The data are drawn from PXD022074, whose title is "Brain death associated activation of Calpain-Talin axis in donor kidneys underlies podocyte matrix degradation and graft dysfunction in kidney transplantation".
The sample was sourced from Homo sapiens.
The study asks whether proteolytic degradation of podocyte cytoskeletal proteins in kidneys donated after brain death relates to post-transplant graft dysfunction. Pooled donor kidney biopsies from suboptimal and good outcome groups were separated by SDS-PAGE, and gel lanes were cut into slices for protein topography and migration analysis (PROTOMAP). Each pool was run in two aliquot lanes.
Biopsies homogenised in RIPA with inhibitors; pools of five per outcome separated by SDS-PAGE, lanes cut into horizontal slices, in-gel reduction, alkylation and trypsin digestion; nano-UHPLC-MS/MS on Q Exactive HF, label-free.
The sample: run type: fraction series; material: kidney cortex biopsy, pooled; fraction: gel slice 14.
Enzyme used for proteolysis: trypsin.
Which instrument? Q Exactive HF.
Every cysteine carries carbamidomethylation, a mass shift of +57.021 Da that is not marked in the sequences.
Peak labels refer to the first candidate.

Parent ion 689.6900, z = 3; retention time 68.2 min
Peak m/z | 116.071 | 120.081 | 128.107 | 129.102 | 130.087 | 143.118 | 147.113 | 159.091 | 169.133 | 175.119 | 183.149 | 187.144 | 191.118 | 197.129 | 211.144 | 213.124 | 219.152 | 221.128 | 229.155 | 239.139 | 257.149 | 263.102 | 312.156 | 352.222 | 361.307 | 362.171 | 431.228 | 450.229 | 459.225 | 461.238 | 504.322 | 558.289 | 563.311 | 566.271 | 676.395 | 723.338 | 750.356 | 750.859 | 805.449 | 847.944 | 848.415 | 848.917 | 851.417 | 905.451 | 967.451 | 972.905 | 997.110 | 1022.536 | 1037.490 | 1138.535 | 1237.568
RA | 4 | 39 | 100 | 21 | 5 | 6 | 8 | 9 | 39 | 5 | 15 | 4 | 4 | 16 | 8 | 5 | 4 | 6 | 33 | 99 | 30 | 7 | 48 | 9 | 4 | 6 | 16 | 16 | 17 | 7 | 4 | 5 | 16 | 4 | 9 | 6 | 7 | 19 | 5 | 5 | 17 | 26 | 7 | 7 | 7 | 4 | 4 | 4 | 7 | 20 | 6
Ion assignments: {"imm F": 120.081, "y5": 563.311, "y4": 450.229, "y6": 676.395, "b15-NH3++": 851.417, "y7": 805.449, "y14++": 847.944, "y1": 175.119}
What it could be: {"SGDLLMRDNLFEIITSSR": "strong, 90%"}
Chemical formula: C88H147N25O30S; Precursor mass error: +0.7 ppm; Matched intensity: 13%; Bond coverage: 6 of 17